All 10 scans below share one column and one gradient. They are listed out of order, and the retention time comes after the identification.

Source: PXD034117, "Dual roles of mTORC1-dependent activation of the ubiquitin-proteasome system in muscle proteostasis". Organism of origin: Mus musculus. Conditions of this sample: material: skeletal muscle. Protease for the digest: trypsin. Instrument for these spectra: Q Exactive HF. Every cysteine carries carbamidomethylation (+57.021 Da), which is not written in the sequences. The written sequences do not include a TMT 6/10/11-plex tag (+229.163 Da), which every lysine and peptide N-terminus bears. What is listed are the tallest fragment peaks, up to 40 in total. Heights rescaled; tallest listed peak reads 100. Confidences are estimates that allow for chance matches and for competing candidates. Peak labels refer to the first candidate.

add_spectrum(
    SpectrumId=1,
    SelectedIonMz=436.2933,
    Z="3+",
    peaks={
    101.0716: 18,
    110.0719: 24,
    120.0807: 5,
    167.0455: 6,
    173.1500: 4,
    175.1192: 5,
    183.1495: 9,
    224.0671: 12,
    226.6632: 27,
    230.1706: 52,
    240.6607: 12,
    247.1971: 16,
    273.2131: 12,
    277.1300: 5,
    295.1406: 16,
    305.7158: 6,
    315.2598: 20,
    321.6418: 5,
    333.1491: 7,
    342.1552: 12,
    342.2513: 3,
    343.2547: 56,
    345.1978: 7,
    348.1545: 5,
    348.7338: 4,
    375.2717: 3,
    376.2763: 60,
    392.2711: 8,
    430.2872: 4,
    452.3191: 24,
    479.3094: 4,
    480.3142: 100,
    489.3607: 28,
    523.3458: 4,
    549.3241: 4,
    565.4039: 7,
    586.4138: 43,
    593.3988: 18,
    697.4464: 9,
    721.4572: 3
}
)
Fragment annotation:
  376.2763 y1 +K
  489.3607 y2 +I
  586.4138 y3 +P
  343.2547 b1 +L
  480.3142 b2 +H
  240.6607 b2²⁺
  593.3988 b3 +L
  721.4572 b4 +Q
  697.4464 y4-NH3
  315.2598 a1
  452.3191 a2
  565.4039 a3
  430.2872 prec-H2O³⁺
  101.0716 imm Q
  110.0719 imm H
  230.1706 tag ion
Matches:
* LHLQPIK: confident, 98%
RT: 51.7 min

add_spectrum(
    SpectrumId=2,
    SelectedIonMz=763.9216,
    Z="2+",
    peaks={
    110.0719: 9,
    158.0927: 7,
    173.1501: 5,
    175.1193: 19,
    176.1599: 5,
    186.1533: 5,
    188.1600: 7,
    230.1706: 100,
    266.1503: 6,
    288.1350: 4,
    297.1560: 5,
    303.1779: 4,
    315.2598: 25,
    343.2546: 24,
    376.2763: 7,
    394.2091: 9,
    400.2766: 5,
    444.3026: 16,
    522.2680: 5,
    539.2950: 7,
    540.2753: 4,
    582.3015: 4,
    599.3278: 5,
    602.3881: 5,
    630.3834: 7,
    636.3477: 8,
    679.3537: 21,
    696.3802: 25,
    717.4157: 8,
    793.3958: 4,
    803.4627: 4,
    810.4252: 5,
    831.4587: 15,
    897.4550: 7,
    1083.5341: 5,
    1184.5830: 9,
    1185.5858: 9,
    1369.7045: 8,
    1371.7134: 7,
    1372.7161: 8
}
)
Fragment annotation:
  175.1193 y1 +R
  303.1779 y3 +GA
  599.3278 y6 +PAQ
  696.3802 y7 +P
  810.4252 y8 +N
  897.4550 y9 +S
  1083.5341 y10 +W
  1184.5830 y11 +T
  343.2546 b1 +I
  444.3026 b2 +T
  630.3834 b3 +W
  717.4157 b4 +S
  831.4587 b5 +N
  158.0927 y1-NH3
  582.3015 y6-NH3
  679.3537 y7-NH3
  793.3958 y8-NH3
  315.2598 a1
  602.3881 a3
  803.4627 a5
  266.1503 internal PPA
  288.1350 internal TW
  297.1560 internal PAQ
  394.2091 internal PPAQ
  522.2680 internal PPAQGA
  230.1706 tag ion
  1185.5858 y11 M+1
Matches:
* ITWSNPPAQGAR: confident, 99%
RT: 40.5 min

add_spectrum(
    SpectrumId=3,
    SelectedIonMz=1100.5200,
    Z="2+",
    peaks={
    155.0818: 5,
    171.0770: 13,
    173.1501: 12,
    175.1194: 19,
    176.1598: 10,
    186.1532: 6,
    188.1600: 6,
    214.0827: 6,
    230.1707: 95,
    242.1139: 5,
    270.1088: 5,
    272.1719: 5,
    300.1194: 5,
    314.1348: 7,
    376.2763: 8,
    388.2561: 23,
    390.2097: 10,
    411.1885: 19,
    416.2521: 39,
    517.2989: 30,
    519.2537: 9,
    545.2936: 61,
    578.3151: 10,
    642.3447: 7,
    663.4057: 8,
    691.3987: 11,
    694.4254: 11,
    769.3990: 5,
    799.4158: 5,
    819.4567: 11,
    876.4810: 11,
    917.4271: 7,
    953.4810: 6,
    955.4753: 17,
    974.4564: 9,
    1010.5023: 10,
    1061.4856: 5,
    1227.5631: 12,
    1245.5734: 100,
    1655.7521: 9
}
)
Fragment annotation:
  175.1194 y1 +R
  390.2097 y3 +SQ
  519.2537 y4 +E
  917.4271 y8
  974.4564 y9 +G
  1061.4856 y10 +S
  1245.5734 y12 +PS
  1655.7521 y16
  416.2521 b1 +W
  545.2936 b2 +E
  642.3447 b3 +P
  955.4753 b6 +PTD
  1227.5631 y12-H2O
  388.2561 a1
  517.2989 a2
  155.0818 internal GP
  242.1139 internal SGP
  300.1194 internal DPS
  314.1348 internal PTD
  411.1885 internal PPTD
  230.1707 tag ion
Matches:
* WEPPTDPSSGPATEESQR: fairly confident, 90%
RT: 42.3 min

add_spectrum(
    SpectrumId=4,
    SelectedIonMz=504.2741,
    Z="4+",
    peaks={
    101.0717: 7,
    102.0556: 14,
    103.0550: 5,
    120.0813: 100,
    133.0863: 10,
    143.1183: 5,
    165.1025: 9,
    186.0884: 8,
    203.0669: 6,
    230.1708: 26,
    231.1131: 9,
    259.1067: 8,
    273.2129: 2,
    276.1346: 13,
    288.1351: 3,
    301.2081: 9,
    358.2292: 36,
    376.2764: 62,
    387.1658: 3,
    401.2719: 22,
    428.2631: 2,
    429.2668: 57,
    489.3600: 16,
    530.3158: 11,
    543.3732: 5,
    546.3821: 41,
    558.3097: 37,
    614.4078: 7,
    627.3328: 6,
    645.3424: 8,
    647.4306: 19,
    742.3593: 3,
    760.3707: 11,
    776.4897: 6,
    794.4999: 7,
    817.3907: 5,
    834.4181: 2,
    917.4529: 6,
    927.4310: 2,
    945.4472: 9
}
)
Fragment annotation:
  376.2764 y1 +K
  489.3600 y2 +I
  546.3821 y3 +G
  647.4306 y4 +T
  794.4999 y5 +F
  301.2081 b1 +A
  358.2292 b2 +G
  429.2668 b3 +A
  558.3097 b4 +E
  645.3424 b5 +S
  760.3707 b6 +D
  817.3907 b7 +G
  945.4472 b8 +Q
  776.4897 y5-H2O
  627.3328 b5-H2O
  742.3593 b6-H2O
  927.4310 b8-H2O
  273.2129 a1
  401.2719 a3
  530.3158 a4
  917.4529 a8
  186.0884 internal GQ
  203.0669 internal SD
  276.1346 internal QF
  101.0717 imm Q
  102.0556 imm E
  120.0813 imm F
  230.1708 tag ion
Matches:
* AGAESDGQFQFTGIK: confident, 99%
RT: 58.6 min

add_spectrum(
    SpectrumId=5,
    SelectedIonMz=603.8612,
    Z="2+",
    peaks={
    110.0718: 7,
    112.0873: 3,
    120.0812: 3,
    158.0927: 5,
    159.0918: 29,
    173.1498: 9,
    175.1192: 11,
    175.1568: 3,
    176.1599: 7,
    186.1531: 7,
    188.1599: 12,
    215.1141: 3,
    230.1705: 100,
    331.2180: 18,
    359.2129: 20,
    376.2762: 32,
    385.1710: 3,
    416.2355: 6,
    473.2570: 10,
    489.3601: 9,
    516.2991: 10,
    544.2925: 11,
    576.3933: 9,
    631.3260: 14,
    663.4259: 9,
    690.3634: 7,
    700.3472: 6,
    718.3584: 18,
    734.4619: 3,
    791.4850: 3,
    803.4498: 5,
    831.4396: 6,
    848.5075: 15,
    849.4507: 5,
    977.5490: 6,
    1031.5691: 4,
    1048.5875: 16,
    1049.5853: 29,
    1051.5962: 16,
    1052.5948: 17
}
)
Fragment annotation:
  376.2762 y1 +K
  489.3601 y2 +L
  576.3933 y3 +S
  663.4259 y4 +S
  734.4619 y5 +A
  791.4850 y6 +G
  848.5075 y7 +G
  359.2129 b1 +E
  416.2355 b2 +G
  473.2570 b3 +G
  544.2925 b4 +A
  631.3260 b5 +S
  718.3584 b6 +S
  831.4396 b7 +L
  700.3472 b6-H2O
  331.2180 a1
  516.2991 a4
  690.3634 a6
  803.4498 a7
  230.1705 tag ion
Matches:
* EGGASSLK: confident, 99%
RT: 25.1 min

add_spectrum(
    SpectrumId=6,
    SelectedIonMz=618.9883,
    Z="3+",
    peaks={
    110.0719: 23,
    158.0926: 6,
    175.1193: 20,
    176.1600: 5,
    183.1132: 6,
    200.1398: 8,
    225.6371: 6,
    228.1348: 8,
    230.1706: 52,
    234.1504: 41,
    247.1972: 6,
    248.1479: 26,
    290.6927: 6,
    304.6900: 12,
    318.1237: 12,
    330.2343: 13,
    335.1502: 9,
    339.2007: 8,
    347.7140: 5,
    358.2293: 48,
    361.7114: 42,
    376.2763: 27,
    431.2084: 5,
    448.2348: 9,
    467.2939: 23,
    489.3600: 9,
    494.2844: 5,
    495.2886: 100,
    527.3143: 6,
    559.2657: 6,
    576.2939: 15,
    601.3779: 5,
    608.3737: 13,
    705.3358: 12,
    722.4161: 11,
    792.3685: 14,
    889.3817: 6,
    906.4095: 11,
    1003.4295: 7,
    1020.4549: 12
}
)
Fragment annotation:
  175.1193 y1 +R
  335.1502 y2 +C
  448.2348 y3 +L
  576.2939 y4 +Q
  705.3358 y5 +E
  792.3685 y6 +S
  906.4095 y7 +N
  1020.4549 y8 +N
  358.2293 b1 +Q
  495.2886 b2 +H
  248.1479 b2²⁺
  608.3737 b3 +L
  304.6900 b3²⁺
  722.4161 b4 +N
  361.7114 b4²⁺
  158.0926 y1-NH3
  318.1237 y2-NH3
  431.2084 y3-NH3
  559.2657 y4-NH3
  889.3817 y7-NH3
  1003.4295 y8-NH3
  330.2343 a1
  467.2939 a2
  200.1398 internal LN-CO
  228.1348 internal LN
  110.0719 imm H
  230.1706 tag ion
Matches:
* QHLNLNNSEQLCR: confident, 99%
RT: 31.8 min

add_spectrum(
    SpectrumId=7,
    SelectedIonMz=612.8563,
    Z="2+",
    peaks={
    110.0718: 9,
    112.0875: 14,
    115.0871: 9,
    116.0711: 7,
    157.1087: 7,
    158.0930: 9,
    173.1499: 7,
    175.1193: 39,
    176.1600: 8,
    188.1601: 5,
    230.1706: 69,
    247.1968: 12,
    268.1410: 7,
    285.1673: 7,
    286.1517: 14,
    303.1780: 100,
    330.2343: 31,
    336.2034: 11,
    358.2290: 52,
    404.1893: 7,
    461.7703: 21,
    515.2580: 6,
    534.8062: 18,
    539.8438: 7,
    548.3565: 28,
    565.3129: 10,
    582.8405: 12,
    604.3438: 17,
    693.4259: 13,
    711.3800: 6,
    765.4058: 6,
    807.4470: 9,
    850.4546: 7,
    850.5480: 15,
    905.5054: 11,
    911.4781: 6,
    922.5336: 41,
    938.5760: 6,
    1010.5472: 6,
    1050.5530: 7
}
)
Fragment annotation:
  175.1193 y1 +R
  303.1780 y2 +Q
  515.2580 y4 +PD
  358.2290 b1 +Q
  922.5336 b6
  461.7703 b6²⁺
  157.1087 y1-H2O
  158.0930 y1-NH3
  285.1673 y2-H2O
  286.1517 y2-NH3
  850.4546 y7-NH3
  693.4259 b4-NH3
  905.5054 b6-NH3
  330.2343 a1
  604.3438 prec-NH3²⁺
  565.3129 internal PVRPD
  112.0875 imm R-NH3
  230.1706 tag ion
Matches:
* QPVRPDQR: confident, 98%
RT: 17.0 min

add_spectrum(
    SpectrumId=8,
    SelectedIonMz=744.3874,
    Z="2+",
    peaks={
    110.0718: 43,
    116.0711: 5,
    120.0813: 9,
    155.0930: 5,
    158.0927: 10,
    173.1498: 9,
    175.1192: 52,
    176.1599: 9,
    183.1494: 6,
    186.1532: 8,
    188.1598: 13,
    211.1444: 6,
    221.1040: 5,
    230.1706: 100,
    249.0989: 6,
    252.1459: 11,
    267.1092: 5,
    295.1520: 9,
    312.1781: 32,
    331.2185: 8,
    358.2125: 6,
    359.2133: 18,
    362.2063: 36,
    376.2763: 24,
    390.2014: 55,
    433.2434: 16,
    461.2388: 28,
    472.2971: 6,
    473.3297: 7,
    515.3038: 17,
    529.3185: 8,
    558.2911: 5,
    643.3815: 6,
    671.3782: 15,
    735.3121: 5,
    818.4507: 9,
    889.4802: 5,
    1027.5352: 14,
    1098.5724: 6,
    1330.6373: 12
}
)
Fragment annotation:
  175.1192 y1 +R
  312.1781 y2 +H
  1027.5352 y9
  1098.5724 y10 +A
  390.2014 b1 +C
  461.2388 b2 +A
  558.2911 b3 +P
  671.3782 b4 +L
  818.4507 b5 +F
  889.4802 b6 +A
  158.0927 y1-NH3
  295.1520 y2-NH3
  362.2063 a1
  433.2434 a2
  643.3815 a4
  183.1494 internal PL-CO
  211.1444 internal PL
  249.0989 internal EH-H2O
  267.1092 internal EH
  358.2125 internal PLF
  110.0718 imm H
  120.0813 imm F
  230.1706 tag ion
Matches:
* CAPLFAGTEHR: confident, 99%
RT: 38.5 min

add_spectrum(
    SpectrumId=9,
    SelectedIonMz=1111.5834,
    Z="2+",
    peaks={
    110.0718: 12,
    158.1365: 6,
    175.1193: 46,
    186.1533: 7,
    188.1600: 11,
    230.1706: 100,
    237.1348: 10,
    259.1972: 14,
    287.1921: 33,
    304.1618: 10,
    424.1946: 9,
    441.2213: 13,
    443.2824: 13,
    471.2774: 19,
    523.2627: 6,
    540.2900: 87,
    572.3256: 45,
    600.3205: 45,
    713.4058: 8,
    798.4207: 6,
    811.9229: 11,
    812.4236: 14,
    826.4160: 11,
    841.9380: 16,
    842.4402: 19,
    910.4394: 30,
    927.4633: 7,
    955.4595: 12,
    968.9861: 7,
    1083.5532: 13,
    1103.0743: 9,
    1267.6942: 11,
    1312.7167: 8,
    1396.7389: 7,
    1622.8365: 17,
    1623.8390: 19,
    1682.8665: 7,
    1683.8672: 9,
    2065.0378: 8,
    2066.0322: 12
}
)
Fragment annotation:
  175.1193 y1 +R
  304.1618 y2 +E
  441.2213 y3 +H
  540.2900 y4 +V
  910.4394 y8
  1267.6942 y9 +K
  1396.7389 y10 +E
  1622.8365 y12 +PE
  811.9229 y12²⁺
  287.1921 b1 +G
  471.2774 b3 +PS
  600.3205 b4 +E
  826.4160 b6 +PE
  955.4595 b7 +E
  1312.7167 b8 +K
  1682.8665 b12
  841.9380 b12²⁺
  424.1946 y3-NH3
  523.2627 y4-NH3
  259.1972 a1
  443.2824 a3
  572.3256 a4
  798.4207 a6
  927.4633 a7
  1103.0743 prec-NH3²⁺
  237.1348 internal VH
  713.4058 internal PEEK
  110.0718 imm H
  230.1706 tag ion
  812.4236 y12²⁺ M+1
  842.4402 b12²⁺ M+1
  1623.8390 y12 M+1
  1683.8672 b12 M+1
Matches:
* GPSEPEEKPASDVHER: confident, 99%
RT: 21.6 min

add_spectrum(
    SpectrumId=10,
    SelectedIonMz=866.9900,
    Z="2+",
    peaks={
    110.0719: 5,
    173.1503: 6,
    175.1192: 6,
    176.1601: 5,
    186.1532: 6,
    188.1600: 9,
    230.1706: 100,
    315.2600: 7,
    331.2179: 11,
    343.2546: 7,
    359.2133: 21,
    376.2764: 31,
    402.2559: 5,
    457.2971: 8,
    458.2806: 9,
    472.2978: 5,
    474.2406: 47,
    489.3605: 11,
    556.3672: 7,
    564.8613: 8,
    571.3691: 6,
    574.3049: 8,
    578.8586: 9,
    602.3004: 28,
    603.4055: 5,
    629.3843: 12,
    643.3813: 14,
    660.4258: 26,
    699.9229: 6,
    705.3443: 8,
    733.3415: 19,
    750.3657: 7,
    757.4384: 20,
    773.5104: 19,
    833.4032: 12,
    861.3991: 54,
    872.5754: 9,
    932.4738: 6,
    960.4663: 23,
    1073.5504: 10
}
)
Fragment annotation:
  376.2764 y1 +K
  489.3605 y2 +L
  603.4055 y3 +N
  660.4258 y4 +G
  773.5104 y5 +I
  872.5754 y6 +V
  359.2133 b1 +E
  474.2406 b2 +D
  602.3004 b3 +Q
  733.3415 b4 +M
  861.3991 b5 +Q
  960.4663 b6 +V
  1073.5504 b7 +I
  331.2179 a1
  574.3049 a3
  705.3443 a4
  833.4032 a5
  932.4738 a6
  230.1706 tag ion
Matches:
* EDQMQVIGNLK: confident, 99%
RT: 57.4 min